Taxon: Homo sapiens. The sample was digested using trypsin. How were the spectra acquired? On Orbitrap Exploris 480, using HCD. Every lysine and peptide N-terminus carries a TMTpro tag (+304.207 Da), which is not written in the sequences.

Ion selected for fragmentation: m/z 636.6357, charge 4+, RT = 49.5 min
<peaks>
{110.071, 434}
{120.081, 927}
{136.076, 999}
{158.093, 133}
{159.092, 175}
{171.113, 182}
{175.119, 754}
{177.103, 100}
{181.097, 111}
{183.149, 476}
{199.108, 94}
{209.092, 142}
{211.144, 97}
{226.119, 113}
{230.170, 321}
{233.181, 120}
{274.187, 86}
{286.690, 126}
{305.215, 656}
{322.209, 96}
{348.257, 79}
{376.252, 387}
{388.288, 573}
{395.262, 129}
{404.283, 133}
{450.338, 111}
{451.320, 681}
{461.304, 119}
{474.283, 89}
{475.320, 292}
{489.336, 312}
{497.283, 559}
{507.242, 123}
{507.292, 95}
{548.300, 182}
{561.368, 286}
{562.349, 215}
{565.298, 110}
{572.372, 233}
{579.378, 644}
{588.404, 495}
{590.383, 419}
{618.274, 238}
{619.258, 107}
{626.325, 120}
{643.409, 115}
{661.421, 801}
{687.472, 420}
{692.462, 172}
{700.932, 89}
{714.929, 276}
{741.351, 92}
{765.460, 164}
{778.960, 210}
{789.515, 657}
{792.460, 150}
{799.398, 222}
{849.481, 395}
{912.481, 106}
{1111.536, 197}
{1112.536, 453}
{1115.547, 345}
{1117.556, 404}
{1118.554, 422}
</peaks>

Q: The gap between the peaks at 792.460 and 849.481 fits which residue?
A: Gap 57.021: glycine (G), residue mass 57.021.

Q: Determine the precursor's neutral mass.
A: 2542.514 Da [(m/z − 1.00728) × 4].

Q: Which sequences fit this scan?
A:
#1 AITAMGFKQPTPIQK | 99%

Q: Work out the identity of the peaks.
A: {"imm(F)": 120.081, "tag ion": 305.215, "a1+": 348.257, "b1+": 376.252, "y4++": 395.262, "y1+": 451.320, "b2+": 489.336, "y2-H2O+": 561.368, "y2-NH3+": 562.349, "b3-H2O+": 572.372, "y2+": 579.378, "b3+": 590.383, "b4-H2O+": 643.409, "b4+": 661.421, "y3+": 692.462, "b8++": 714.929, "internal-GFKQ": 765.460, "b9++": 778.960, "y4+": 789.515, "b5+": 792.460, "b6+": 849.481}

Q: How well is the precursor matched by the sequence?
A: The error is +0.4 ppm, given a calculated m/z of 636.6354.

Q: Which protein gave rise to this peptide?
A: Probable ATP-dependent RNA helicase DDX27 (DDX27, Q96GQ7), residues 201 to 215.